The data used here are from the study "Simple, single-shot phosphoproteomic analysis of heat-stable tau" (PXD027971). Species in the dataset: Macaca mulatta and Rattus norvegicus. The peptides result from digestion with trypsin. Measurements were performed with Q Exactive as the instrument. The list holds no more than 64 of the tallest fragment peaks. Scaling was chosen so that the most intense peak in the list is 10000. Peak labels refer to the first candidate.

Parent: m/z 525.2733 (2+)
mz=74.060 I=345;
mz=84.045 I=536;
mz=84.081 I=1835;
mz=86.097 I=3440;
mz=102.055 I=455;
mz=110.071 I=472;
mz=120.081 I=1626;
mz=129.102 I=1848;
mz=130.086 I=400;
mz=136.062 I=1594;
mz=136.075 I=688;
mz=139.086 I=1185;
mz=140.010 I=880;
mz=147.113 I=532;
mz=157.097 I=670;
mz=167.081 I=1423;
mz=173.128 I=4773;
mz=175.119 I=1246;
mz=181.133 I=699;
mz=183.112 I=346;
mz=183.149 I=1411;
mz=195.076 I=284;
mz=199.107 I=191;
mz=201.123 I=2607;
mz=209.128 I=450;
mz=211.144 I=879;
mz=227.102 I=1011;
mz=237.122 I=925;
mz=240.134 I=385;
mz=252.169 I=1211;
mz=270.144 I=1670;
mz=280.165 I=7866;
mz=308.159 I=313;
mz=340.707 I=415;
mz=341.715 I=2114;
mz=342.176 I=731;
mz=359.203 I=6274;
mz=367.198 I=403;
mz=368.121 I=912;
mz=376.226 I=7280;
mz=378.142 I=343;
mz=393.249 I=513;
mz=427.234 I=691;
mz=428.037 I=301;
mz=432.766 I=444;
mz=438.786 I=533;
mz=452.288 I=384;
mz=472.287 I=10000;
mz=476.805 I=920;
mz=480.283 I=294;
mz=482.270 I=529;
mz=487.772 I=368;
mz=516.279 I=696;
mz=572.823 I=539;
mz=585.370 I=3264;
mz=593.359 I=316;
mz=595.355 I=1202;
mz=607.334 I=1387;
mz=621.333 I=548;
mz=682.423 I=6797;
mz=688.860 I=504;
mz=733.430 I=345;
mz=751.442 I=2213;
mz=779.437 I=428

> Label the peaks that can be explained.
86.097	immonium L/I
173.128	a2
175.119	y1
183.112	b2-H2O
183.149	int PI-CO
201.123	b2
211.144	int PI
270.144	b3-H3PO4
341.715	y6^2
342.176	y3-NH3
359.203	y3
367.198	b4-H3PO4
368.121	b3
376.226	y7-H3PO4^2
378.142	int LS[Phospho]P
432.766	y8-H3PO4^2
472.287	y4
480.283	b5-H3PO4
585.370	y5
593.359	b6-H3PO4
682.423	y6
751.442	y7-H3PO4

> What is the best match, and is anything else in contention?
  SLS[Phospho]PILPSR | 0.99